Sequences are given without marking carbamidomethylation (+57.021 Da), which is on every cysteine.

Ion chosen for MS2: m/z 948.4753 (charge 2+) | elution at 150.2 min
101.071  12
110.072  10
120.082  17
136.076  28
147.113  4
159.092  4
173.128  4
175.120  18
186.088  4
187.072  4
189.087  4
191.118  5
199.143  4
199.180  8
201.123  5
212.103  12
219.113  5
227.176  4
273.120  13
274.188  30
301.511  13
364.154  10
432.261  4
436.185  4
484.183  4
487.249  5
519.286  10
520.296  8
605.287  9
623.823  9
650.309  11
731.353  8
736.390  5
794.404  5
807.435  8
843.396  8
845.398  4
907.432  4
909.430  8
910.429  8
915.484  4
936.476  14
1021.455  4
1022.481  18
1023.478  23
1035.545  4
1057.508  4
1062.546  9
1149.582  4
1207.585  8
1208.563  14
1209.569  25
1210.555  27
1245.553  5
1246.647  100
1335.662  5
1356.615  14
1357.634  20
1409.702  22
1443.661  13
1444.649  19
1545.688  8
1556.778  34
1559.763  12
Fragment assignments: 101.071 -> imm. Q, 120.082 -> imm. F, 136.076 -> imm. Y, 175.120 -> y1, 273.120 -> internal-SGQ, 274.188 -> y2, 436.185 -> internal-SGQY, 487.249 -> b5, 623.823 -> y11 2+, 650.309 -> b6, 736.390 -> y6, 807.435 -> y7, 843.396 -> b8-H2O, 936.476 -> y8, 1035.545 -> y9, 1149.582 -> y10, 1246.647 -> y11, 1409.702 -> y12
Candidate: LTSGQYPNVEAFSLDVR - very strong, 99%
Mods: none | Formula: C84H130N22O28 | Mass error: -3.4 ppm | Intensity explained: 42% | Cleavages seen: 9 of 16 | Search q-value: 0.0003 | Precursor neutral mass: 1894.936 Da

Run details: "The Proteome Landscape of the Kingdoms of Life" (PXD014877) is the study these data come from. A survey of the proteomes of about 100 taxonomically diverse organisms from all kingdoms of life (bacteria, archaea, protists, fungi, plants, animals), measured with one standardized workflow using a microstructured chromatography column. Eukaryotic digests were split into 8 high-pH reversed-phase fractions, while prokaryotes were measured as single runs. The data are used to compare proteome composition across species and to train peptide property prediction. Conditions of this sample: organism: Gallus gallus; fraction: high-pH fraction 7. Enzymatic digestion was performed using trypsin. Spectra from Q Exactive, fragmentation method HCD.